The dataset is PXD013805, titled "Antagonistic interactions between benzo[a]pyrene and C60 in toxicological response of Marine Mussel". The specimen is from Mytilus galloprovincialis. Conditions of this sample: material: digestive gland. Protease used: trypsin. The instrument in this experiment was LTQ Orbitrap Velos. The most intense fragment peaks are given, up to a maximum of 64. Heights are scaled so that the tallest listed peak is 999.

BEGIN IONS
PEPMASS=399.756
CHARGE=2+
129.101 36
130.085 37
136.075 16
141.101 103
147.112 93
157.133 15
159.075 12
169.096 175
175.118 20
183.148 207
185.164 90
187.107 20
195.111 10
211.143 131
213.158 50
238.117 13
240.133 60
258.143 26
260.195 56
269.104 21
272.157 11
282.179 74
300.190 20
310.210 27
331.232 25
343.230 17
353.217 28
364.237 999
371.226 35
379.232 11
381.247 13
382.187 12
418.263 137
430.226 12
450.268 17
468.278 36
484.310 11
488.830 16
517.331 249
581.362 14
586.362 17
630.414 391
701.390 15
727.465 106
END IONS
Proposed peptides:
* APLVSAIK	99%
Mods: none | Chemical formula: C37H67N9O10 | Calculated monoisotopic mass: 797.5011 Da | Share of listed intensity explained: 93% | Backbone bonds with an ion: 7 of 7 | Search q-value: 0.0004 | Source protein: Collagen, type VI, alpha (MGAL_10B082815, A0A8B6CFS9) | Protein's organism: Mytilus galloprovincialis | Order taken from the database: none
Labelled peaks:
129.10 → y1-18
130.09 → y1-17
141.10 → a2
147.11 → y1
159.08 → internal SA
169.10 → b2
183.15 → internal PL-28
185.16 → internal LV-28
187.11 → internal VS
211.14 → internal PL
213.16 → internal LV
240.13 → internal VSA-18
258.14 → internal VSA
260.20 → y2
272.16 → internal SAI
282.18 → b3
300.19 → internal LVS
310.21 → internal PLV
331.23 → y3
364.24 → y7(2+)
371.23 → internal LVSA
381.25 → b4
418.26 → y4
450.27 → b5-18
468.28 → b5
517.33 → y5
581.36 → internal PLVSAI
630.41 → y6
727.47 → y7